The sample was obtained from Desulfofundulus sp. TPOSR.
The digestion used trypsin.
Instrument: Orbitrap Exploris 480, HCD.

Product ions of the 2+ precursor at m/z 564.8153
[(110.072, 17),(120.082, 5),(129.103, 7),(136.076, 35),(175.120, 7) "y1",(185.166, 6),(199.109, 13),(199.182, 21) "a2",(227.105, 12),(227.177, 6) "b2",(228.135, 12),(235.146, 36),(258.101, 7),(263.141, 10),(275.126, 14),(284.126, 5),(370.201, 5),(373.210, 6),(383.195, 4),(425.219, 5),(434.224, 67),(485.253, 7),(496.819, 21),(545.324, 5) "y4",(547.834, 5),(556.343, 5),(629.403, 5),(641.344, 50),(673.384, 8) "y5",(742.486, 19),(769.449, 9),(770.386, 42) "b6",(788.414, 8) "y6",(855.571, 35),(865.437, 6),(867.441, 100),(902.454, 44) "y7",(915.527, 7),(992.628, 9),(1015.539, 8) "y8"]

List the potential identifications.
1) IINDQWALR (prob. 99%)

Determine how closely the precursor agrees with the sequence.
Against the calculated m/z of 564.8116, the error is +6.5 ppm.

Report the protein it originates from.
Dihydropteroate synthase (folP, A0A6N7IUV6, Desulfofundulus thermobenzoicus), residues 238 to 246 (shared; other genes: 1).